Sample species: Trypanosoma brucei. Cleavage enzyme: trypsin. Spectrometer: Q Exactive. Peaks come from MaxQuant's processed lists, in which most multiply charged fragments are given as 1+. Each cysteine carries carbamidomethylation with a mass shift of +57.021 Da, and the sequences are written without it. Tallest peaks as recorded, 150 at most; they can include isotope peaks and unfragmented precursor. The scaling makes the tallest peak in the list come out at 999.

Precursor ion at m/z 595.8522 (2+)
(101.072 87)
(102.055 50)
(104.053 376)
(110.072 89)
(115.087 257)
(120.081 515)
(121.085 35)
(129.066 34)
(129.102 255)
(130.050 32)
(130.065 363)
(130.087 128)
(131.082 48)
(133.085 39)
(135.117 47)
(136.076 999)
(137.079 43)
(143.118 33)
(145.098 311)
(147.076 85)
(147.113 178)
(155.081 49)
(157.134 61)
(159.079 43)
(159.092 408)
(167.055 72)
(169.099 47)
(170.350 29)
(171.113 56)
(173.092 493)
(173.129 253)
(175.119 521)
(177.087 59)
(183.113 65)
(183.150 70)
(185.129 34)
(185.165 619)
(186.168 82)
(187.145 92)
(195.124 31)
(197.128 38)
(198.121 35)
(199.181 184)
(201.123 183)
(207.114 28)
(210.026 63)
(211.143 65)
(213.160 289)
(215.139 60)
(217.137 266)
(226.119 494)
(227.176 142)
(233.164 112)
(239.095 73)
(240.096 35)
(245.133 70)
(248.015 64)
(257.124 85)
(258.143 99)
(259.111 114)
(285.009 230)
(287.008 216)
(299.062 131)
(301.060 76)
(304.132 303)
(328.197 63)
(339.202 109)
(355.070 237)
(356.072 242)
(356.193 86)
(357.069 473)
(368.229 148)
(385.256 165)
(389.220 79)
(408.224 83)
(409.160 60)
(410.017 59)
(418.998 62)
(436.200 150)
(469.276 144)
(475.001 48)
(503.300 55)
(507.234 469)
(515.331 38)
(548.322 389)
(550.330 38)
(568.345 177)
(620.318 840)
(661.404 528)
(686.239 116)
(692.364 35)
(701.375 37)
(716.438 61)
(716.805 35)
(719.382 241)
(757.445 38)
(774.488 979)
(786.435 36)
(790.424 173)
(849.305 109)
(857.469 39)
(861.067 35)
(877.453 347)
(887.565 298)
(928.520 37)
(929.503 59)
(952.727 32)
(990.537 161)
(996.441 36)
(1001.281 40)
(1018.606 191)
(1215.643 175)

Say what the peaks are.
y1 +R 175.12
y3 +PL 385.26
y4 +Y 548.32
y5 +L 661.40
y6 +I 774.49
y7 +I 887.57
y8 +M 1018.61
b2 +TA 173.09
b3 +M 304.13
y3-NH3 368.23
b2-H2O 155.08
a2 145.10
immonium M 104.05
immonium Y 136.08
immonium Y M+1 137.08

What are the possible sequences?
TAMIILYPLR
Reliability: 99%

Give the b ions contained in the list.
b2 and b3.

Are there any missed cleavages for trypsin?
There are none.